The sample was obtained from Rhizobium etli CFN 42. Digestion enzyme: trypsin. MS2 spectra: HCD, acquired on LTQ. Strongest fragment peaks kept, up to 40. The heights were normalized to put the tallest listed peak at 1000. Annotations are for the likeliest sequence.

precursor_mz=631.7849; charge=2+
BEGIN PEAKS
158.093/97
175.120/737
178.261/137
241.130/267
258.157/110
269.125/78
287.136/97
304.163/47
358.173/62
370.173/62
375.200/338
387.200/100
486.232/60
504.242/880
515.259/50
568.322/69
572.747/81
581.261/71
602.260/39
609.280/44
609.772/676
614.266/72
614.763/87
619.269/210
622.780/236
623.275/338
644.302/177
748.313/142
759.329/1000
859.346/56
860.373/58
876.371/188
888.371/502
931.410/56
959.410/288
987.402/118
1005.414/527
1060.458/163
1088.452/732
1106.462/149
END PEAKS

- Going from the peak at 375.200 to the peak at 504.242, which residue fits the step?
  The gap amounts to 129.042; the matching residue is glutamate (E) at residue mass 129.043.

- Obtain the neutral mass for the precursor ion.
  Evaluating 2 × (m/z − 1.00728) gives 1261.555 Da.

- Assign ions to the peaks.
  y1 +R: 175.120
y2 +E: 304.163
y3 +A: 375.200
y4 +E: 504.242
y5 +D: 619.269
y6 +E: 748.313
y7 +Q: 876.371
y8 +E: 1005.414
y9^2 +R: 581.261
b2 +TR: 258.157
b3 +E: 387.200
b4 +Q: 515.259
b5 +E: 644.302
b6 +D: 759.329
b7 +E: 888.371
b8 +A: 959.410
b9 +E: 1088.452
y1-NH3: 158.093
y2-NH3: 287.136
y3-NH3: 358.173
y4-H2O: 486.232
y7-NH3: 859.346
y8-H2O: 987.402
y9-NH3^2: 572.747
b2-NH3: 241.130
b3-NH3: 370.173
a7: 860.373
a8: 931.410
a9: 1060.458
precursor-H2O^2: 622.780
precursor-NH3^2: 623.275

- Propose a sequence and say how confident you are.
  TREQEDEAER [very strong]

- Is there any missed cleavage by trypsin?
  Missed cleavage count: 1; located after R2.